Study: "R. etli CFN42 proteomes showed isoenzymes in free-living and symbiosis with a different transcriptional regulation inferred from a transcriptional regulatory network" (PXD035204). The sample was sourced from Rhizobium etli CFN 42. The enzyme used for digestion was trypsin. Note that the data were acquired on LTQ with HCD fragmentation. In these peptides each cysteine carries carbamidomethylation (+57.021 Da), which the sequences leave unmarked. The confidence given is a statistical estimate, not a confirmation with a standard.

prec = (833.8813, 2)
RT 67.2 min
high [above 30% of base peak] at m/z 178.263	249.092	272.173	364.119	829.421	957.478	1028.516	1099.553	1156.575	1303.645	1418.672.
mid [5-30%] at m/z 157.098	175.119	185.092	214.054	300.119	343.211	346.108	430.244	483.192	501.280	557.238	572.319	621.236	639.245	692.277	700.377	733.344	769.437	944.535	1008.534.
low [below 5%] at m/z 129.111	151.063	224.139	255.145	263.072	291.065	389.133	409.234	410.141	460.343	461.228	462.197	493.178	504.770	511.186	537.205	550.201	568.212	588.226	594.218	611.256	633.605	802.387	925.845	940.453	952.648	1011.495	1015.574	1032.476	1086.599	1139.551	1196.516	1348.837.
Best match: TM(ox)DFGAAQEQAASAPR
Est. probability: 0.99
Other contenders: none close
PTMs: oxidation on M2 | Organism: Rhizobium etli | Specificity: one end was not made by the enzyme | Order taken from the database: T1-M2
Fragment annotation: y1 (175.119); y2 (272.173); y3 (343.211); y4 (430.244); y5 (501.280); y6 (572.319); y7 (700.377); y8 (829.421); y9 (957.478); y10 (1028.516); y11 (1099.553); y12 (1156.575); y13 (1303.645); y14 (1418.672); b2 (249.092); b3 (364.119); b4 (511.186); b5 (568.212); b6 (639.245); y2-NH3 (255.145); y9-NH3 (940.453); y10-NH3 (1011.495); y12-NH3 (1139.551); b2-CH4SO (185.092); b3-CH4SO (300.119); b3-H2O (346.108); b4-H2O (493.178); b5-H2O (550.201); b6-H2O (621.236); b7-H2O (692.277); a4 (483.192); a6 (611.256); internal M(ox)D (263.072); internal M(ox)DF (410.141)